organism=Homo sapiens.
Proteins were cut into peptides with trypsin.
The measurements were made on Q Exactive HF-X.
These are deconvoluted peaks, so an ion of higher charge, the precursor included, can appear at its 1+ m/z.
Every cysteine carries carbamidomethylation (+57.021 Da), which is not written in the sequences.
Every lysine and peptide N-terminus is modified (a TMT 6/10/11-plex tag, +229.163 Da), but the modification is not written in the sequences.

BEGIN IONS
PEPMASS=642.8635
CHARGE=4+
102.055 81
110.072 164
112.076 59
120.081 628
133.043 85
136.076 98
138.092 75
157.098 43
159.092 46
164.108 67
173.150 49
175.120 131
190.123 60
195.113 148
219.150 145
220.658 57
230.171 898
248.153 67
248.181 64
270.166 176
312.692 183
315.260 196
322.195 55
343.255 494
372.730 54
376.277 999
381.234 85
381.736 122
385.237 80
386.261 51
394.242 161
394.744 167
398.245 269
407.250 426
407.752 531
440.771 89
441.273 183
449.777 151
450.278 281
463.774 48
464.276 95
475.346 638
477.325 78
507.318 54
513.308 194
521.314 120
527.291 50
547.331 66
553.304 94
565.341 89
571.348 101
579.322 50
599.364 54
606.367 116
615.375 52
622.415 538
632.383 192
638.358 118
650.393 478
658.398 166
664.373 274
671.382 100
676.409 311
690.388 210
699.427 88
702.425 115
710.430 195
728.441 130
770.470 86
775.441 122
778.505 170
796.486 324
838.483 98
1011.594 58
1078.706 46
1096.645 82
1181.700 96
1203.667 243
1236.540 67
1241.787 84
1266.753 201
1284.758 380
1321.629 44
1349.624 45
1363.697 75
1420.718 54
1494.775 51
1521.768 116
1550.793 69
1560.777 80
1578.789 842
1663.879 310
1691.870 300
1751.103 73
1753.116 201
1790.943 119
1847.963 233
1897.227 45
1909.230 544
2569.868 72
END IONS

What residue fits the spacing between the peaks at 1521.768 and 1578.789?
A gap of 57.021 fits glycine (G), residue mass 57.021.

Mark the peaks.
376.277	y1 +K
475.346	y2 +V
622.415	y3 +F
778.505	y5 +GV
343.255	b1 +L
571.348	b3 +PM
1203.667	b6 +CDK
1363.697	b7 +C
1420.718	b8 +G
1521.768	b9 +T
1578.789	b10 +G
1691.870	b11 +I
1790.943	b12 +V
1847.963	b13 +G
1560.777	b10-H2O
315.260	a1
1550.793	a10
1663.879	a11
638.358	p-H2O++++
120.081	imm F
133.043	imm C(cam)
230.171	whole tag

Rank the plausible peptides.
LPMCDKCGTGIVGVFVK (high)

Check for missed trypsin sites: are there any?
Yes, 1; the enzyme did not cut after K6.

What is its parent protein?
PDZ and LIM domain protein 1 (PDLIM1, O00151), residues 257 to 273.